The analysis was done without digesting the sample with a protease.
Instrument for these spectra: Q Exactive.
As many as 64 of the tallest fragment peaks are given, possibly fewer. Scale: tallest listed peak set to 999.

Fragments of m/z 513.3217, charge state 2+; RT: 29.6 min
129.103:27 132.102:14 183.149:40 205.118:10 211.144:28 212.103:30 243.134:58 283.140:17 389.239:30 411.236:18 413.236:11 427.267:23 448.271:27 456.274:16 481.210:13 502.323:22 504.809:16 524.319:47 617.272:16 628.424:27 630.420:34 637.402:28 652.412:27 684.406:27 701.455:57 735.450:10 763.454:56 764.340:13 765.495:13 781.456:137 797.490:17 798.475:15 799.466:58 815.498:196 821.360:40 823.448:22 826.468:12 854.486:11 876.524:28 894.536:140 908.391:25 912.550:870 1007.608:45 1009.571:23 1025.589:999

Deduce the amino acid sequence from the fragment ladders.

Precursor record: m/z 513.3217 | charge 2+ | neutral mass 1024.629 Da.

y ladder, read from the C-terminal end, beginning with water plus a proton (19.018):
y1 132.102: +113.084 = L/I
y3 389.239: +257.137 = possibly E + K, or R + T
y4 502.323: +113.084 = L/I
y5 630.420: +128.097 = K
y6 701.455: +71.035 = A
y7 815.498: +114.043 = N
y8 912.550: +97.052 = P
From the end of the y ladder to the whole peptide (MH+): 113.09 = L/I

From the N-terminus, the b series, with one proton (1.007) as its origin:
b2 211.144: +210.137 = possibly L/I + P
b(n) 524.319: +313.175 = an unread stretch
b(n) 637.402: +113.083 = L/I
b(n) 765.495: +128.093 = K
b(n) 894.536: +129.041 = E
Last b -> MH+ - H2O (whole peptide): 113.09 = L/I

So the match is LPNAKIKEL, and its mass works out to 1024.628 Da. Caveat: nothing in these steps tells L from I.

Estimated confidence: confident
Peak annotations: {"912.550": "y8", "815.498": "y7", "894.536": "b8", "243.134": "y2-H2O", "701.455": "y6", "524.319": "b5", "183.149": "a2", "630.420": "y5", "389.239": "y3", "212.103": "internal PN", "211.144": "b2", "876.524": "b8-H2O", "637.402": "b6", "652.412": "internal PNAKIK", "427.267": "internal NAKI", "502.323": "y4", "411.236": "internal PNAK", "283.140": "internal PNA", "797.490": "y7-H2O", "504.809": "precursor-NH3++", "798.475": "y7-NH3", "132.102": "y1", "765.495": "b7"}